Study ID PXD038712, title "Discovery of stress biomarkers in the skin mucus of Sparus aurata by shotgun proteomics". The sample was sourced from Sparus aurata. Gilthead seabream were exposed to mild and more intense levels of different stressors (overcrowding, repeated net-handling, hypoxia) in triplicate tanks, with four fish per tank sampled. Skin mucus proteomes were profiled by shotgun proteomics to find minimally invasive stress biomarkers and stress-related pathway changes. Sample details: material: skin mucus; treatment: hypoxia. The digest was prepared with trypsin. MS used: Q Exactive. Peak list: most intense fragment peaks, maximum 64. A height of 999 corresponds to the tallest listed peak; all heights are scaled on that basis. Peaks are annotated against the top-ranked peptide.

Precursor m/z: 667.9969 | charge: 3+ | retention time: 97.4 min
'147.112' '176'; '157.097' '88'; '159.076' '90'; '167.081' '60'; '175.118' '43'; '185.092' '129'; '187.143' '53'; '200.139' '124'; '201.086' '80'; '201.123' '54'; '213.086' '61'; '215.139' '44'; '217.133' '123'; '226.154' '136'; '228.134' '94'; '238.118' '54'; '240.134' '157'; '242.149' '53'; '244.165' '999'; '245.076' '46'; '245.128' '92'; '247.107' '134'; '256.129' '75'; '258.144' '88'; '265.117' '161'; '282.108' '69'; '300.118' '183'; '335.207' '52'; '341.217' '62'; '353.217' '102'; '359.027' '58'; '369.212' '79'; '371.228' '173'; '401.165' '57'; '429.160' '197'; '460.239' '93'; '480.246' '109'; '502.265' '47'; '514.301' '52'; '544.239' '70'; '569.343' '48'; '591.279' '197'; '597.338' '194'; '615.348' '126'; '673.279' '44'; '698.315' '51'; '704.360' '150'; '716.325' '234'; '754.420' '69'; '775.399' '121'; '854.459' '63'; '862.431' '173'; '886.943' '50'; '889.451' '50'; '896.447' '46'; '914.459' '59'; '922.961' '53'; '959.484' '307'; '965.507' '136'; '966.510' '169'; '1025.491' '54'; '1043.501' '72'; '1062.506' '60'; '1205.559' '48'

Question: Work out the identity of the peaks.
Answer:
147.112  y(1)
244.165  y(2)
460.239  y(4)
591.279  y(5)
704.360  y(6)
775.399  y(7)
862.431  y(8)
959.484  y(9)
480.246  y(9)^2+
258.144  b(2)
371.228  b(3)
615.348  b(5)
914.459  b(8)
1043.501  b(9)
226.154  y(2)-H2O
240.134  b(2)-H2O
353.217  b(3)-H2O
597.338  b(5)-H2O
896.447  b(8)-H2O
1025.491  b(9)-H2O
157.097  int(PS-CO)
159.076  int(SA)
167.081  int(PS-H2O)
185.092  int(PS)
213.086  int(DP)
217.133  int(PF-CO)
238.118  int(PSA-H2O)
245.076  int(DE)
245.128  int(PF)
256.129  int(PSA)
282.108  int(PSD-H2O)
300.118  int(PSD)
369.212  int(PSAL)
429.160  int(PSDE)
544.239  int(PFPSD)
673.279  int(PFPSDE)

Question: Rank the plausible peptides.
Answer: {"EKLPFPSDEPSALMTDPK": "99%"}

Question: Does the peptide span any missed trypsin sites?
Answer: 1 (after K2).

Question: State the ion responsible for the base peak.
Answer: Ion y(2) is the peak at m/z 244.165: the last 2 residues (PK), charge 1+.